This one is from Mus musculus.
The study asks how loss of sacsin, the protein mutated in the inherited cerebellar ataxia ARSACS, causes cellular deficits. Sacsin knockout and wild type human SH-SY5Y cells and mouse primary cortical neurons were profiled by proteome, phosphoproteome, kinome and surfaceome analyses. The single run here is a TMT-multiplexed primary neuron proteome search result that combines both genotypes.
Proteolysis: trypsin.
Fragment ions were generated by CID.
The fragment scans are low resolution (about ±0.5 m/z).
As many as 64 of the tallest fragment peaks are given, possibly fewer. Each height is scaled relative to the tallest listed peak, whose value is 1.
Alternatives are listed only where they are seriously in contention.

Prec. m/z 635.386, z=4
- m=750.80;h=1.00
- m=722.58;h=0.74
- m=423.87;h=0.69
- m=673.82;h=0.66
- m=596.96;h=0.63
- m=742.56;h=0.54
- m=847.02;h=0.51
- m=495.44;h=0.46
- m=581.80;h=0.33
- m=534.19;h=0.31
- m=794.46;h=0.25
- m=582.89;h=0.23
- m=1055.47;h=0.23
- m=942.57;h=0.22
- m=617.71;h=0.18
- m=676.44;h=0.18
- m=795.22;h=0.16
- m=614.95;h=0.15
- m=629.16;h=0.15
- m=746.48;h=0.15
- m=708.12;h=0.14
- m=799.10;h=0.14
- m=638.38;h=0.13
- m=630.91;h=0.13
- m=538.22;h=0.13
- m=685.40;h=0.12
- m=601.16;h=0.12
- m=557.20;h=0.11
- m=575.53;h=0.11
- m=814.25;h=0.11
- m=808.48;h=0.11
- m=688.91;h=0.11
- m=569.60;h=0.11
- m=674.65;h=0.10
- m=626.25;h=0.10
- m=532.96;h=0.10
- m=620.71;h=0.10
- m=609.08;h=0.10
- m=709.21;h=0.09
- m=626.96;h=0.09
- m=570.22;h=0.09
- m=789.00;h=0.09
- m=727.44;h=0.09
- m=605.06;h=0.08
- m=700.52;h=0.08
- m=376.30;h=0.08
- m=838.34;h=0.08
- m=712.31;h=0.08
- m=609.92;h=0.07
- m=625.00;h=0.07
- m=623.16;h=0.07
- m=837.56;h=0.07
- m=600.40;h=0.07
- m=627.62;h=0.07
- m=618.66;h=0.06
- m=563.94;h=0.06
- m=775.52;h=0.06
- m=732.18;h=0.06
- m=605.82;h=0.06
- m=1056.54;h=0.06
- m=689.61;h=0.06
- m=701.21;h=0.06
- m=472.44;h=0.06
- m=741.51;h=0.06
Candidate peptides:
#1 (+229.16)-TLLQEQLHALSNDIK(+229.16)K(+229.16) (prob. 99%)
PTMs: a TMT 6/10/11-plex tag on the N-terminus, a TMT 6/10/11-plex tag on K15 and a TMT 6/10/11-plex tag on K16 | Chemical formula: C105[13C]12H199N26[15N]3O32 | Monoisotopic mass: 2537.5150 Da | Bonds covered: 8 of 15 | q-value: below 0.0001 | Protein match: WD repeat-containing protein 11 (Wdr11, Q8K1X1) | Order not shown by the fragments: T1-Q4, E5-Q6, S11-D13, I14-K15
Peak assignments:
- y3^2, 423.87
- y8^2, 673.82
- b8^2, 596.96
- y9^2, 742.56
- b13^2, 847.02
- y9^3, 495.44
- y6^2, 581.80
- b7, 1055.47
- b6, 942.57
- y10^2, 799.10
- y7^2, 638.38
- prec-H2O^4, 630.91
- b4, 685.40
- b10^2, 688.91
- y1, 376.30
- b7 iso1, 1056.54